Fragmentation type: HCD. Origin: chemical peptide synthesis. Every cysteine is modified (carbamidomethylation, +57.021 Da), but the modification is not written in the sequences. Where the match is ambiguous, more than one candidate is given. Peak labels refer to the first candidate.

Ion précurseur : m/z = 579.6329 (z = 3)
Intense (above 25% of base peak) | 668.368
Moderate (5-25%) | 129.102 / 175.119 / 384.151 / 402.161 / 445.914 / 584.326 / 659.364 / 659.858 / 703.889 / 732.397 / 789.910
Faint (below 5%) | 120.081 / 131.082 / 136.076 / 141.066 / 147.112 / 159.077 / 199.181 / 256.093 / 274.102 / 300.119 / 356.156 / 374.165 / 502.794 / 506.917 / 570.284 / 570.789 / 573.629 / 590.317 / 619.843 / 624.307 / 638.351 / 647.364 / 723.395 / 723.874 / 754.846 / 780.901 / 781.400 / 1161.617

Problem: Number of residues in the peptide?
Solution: The peptide has 16 residues.

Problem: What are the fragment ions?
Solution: y1 +R at 175.119, y8^2 at 502.794, y9^2 +Y at 584.326, y10^2 +A at 619.843, y11^2 +P at 668.368, y12^2 +A at 703.889, y13^2 +G at 732.397, y14^2 +D at 789.910, b2 +GT at 159.077, b3 +D at 274.102, b5 +GA at 402.161, y11-H2O^2 at 659.364, y11-NH3^2 at 659.858, y13-H2O^2 at 723.395, y13-NH3^2 at 723.874, y14-H2O^2 at 780.901, y14-NH3^2 at 781.400, b2-H2O at 141.066, b3-H2O at 256.093, b5-H2O at 384.151, a2 at 131.082, a5 at 374.165, parent-H2O^3 at 573.629, Y immonium at 136.076

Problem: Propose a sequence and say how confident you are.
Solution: GTDGAPAYSIYGRPRR (0.99)

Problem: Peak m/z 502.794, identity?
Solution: The annotation at m/z 502.794 is y8^2, which stands for the last 8 residues (SIYGRPRR), charge 2+.

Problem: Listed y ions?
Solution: y1, y8, y9, y10, y11, y12, y13 and y14.

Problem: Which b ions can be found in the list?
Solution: b2, b3 and b5.

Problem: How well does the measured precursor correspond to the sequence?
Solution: m/z (calc) = 579.6324; error = +0.8 ppm.